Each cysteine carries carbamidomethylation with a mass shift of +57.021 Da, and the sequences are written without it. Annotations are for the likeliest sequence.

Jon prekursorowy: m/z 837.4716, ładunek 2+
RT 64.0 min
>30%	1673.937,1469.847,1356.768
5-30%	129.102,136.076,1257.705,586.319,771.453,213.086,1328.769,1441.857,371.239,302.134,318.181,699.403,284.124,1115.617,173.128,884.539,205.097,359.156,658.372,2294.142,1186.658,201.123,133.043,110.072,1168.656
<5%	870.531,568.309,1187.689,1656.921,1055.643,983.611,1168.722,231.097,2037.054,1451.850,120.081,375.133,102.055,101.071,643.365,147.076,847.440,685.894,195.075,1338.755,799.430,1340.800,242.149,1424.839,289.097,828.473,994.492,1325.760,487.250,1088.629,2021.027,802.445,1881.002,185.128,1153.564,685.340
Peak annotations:
205.097: y1
318.181: y2
847.440: y7
1088.629: y9
1187.689: y10
231.097: b2
302.134: b3
359.156: b4
487.250: b5
586.319: b6
699.403: b7
1115.617: b10
1186.658: b11
1257.705: b12
1356.768: b13
1469.847: b14
213.086: b2-H2O
284.124: b3-H2O
568.309: b6-H2O
1168.656: b11-H2O
1338.755: b13-H2O
1451.850: b14-H2O
102.055: a1
1328.769: a13
1441.857: a14
828.473: p-H2O^2
1673.937: p
242.149: int. AAV
133.043: immonium C(cam)
Putative peptide: [+42.0106]-STAGKVIKCKAAVLW (prob. 99%)
Modified residues: acetylation on the N-terminus; Molecular formula: C76H128N20O20S; Monoisotopic mass: 1672.9334 Da; Matched intensity: 67%; Bond coverage: 12 of 14; Taxon: Mus musculus; Observed mass: 1672.929 Da; Order not shown by the fragments: S1-T2, C9-K10

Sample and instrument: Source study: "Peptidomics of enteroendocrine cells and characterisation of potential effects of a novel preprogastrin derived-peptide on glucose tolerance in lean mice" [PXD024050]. The sample material stems from Mus musculus. Prep note: protease digestion skipped. Mass spectrometer: Q Exactive.